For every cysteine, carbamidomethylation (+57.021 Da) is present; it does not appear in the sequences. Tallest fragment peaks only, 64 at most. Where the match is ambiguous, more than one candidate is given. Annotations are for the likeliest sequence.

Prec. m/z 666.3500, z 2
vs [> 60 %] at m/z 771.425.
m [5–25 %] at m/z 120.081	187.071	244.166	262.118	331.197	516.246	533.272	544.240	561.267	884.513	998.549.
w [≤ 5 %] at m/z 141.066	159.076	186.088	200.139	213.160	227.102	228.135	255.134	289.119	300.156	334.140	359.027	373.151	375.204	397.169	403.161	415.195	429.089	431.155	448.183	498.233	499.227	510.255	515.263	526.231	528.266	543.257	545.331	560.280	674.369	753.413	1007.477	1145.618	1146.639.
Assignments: y7+ 771.425, int(FN) 262.118, b5+ 561.267, b5-NH3+ 544.240, Imm-F 120.081, y3+ 331.197, y9+ 998.549, a5+ 533.272, y8+ 884.513, y2+ 244.166, b2+ 187.071, b4+ 448.183, b4-NH3+ 431.155, int(PETLS) 528.266, int(FNI) 375.204, y5+ 545.331, b3+ 334.140, y10+ 1145.618, b5-H2O+ 543.257, y7-H2O+ 753.413, a2+ 159.076, int(NI-CO) 200.139, y6+ 674.369, int(NI) 228.135, int(PE) 227.102
Sequence: GQ(deam)FNIPETLSPK (0.90)
Chemical formula: C60H94N14O20
Precursor error: +6.4 ppm
Source protein: Tribbles homolog 2 (TRIB2, Q92519)
Protein positions: 269-280
Taxon: Homo sapiens

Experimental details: The biological source of the sample is Homo sapiens. The enzyme used for digestion was trypsin. How were the ions fragmented? By HCD.